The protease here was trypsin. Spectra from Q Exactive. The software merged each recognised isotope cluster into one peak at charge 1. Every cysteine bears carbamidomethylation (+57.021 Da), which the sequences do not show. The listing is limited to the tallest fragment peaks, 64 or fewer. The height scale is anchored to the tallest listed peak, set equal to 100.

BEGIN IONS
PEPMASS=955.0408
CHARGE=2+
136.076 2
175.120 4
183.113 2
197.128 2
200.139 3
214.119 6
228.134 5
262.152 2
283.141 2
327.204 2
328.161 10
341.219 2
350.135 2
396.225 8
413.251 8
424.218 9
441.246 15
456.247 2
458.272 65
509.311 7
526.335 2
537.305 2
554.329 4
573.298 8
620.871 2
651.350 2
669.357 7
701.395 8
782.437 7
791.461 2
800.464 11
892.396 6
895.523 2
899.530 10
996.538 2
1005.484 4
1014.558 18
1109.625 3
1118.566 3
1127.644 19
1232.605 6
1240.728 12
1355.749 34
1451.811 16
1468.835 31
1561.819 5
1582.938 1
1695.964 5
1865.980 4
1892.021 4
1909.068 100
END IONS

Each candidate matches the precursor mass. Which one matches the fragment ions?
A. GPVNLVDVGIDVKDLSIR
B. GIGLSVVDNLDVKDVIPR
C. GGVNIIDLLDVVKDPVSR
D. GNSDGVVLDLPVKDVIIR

Choice C (GGVNIIDLLDVVKDPVSR). Ion types: b and y; matched: 1 for A, 3 for B, 24 for C and 1 for D.

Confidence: 99%
Peak annotations: 175.120 [y1], 197.128 [internal-PV], 200.139 [internal-NI-CO], 214.119 [b3], 228.134 [internal-NI], 262.152 [y2], 327.204 [internal-VNI], 328.161 [b4], 341.219 [internal-NII], 413.251 [a5], 424.218 [b5-NH3], 441.246 [b5], 456.247 [internal-NIID], 458.272 [y4], 526.335 [a6], 537.305 [b6-NH3], 554.329 [b6], 573.298 [y5], 620.871 [y11^2], 651.350 [b7-H2O], 669.357 [b7], 701.395 [y6], 782.437 [b8], 791.461 [y14^2], 800.464 [y7], 895.523 [b9], 899.530 [y8], 996.538 [y9-H2O], 1014.558 [y9], 1109.625 [b11], 1127.644 [y10], 1240.728 [y11], 1355.749 [y12], 1451.811 [b14], 1468.835 [y13], 1695.964 [y15], 1909.068 [prec]